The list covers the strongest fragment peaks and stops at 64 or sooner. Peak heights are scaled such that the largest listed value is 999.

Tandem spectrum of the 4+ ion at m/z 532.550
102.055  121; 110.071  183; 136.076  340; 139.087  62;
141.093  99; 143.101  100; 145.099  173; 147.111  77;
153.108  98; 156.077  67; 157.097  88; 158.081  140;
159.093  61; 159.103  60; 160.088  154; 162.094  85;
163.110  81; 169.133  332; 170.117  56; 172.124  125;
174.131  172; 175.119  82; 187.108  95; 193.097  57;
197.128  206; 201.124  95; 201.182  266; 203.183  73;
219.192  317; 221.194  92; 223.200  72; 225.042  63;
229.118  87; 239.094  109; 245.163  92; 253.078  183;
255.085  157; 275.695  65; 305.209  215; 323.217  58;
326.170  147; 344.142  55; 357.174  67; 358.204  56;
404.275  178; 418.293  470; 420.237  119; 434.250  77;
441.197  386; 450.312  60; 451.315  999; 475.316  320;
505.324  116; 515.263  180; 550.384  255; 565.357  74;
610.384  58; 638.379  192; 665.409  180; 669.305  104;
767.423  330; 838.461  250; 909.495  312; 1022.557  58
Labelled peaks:
- y1 +K(itraq8), 451.315
- y2 +V, 550.384
- y2++, 275.695
- y3 +D, 665.409
- y6 +EDI, 1022.557
- b1 +(itraq8)-L, 418.293
- b2 +G, 475.316
- b3 +Y, 638.379
- b4 +E, 767.423
- b5 +A, 838.461
- b6 +A, 909.495
- a3, 610.384
- internal-PVE, 326.170
- internal-VED, 344.142
- internal-PVED, 441.197
- internal-PVEDID, 669.305
- imm(E), 102.055
- imm(Y), 136.076
- whole tag, 305.209
Proposed peptides:
#1 (itraq8)-LGYEAAPVEDIDVK(itraq8) [very high]
Modified residues: an iTRAQ 8-plex tag on the N-terminus and an iTRAQ 8-plex tag on K14; Chemical formula: C82[13C]14H155N21[15N]2O30; Theoretical neutral mass: 2126.1721 Da; Matched intensity: 48%; Taxon: Penaeus vannamei; Residues the ladder does not order: P7-V8, E9-I11

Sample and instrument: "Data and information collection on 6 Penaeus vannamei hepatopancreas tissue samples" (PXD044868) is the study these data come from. Sample species: Penaeus vannamei. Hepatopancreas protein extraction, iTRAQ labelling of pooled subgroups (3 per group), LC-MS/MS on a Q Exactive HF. Experimental condition: material: hepatopancreas; treatment: white spot syndrome virus infection; time: 12 h post infection. Proteins were proteolysed with trypsin. The instrument was Q Exactive HF.